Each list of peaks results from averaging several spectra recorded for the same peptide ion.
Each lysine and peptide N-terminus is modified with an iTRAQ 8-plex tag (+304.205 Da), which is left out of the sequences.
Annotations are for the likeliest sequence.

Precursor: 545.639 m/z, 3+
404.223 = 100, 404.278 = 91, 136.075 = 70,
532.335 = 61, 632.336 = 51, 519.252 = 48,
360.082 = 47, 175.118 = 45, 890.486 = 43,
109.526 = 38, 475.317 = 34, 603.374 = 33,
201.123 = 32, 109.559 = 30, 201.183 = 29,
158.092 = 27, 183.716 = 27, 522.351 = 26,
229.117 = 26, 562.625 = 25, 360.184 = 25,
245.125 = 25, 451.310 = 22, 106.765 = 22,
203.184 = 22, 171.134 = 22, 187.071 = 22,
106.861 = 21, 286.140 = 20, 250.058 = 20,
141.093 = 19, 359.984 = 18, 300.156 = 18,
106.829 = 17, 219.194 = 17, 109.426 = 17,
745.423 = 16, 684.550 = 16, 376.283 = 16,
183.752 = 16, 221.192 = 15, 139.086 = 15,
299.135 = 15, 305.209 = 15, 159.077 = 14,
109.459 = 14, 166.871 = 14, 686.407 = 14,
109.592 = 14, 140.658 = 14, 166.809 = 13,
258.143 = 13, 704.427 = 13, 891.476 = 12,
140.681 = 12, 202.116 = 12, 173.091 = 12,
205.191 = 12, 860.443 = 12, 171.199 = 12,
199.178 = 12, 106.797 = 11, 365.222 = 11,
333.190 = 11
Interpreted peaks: 175.118 y1; 333.190 y3; 404.223 y4; 519.252 y5; 632.336 y6; 745.423 y7; 860.443 y8; 404.278 b1; 475.317 b2; 532.335 b3; 603.374 b4; 704.427 b5; 890.486 b7; 158.092 y1-NH3; 245.125 y2-NH3; 686.407 b5-H2O; 376.283 a1; 159.077 internal AS; 173.091 internal AT; 187.071 internal AD; 201.123 internal DI-CO; 229.117 internal DI; 300.156 internal ADI; 305.209 tag ion; 891.476 b7 13C
Candidates, best first:
#1 VAGATADILDAASR, confident
PTMs: only the fixed ones; From protein: Nodulin-related protein 1 (NRP1, Q9ZQ80); Position in protein: 95-108

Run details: Biological source: Arabidopsis thaliana. The peptide ions were fragmented by HCD.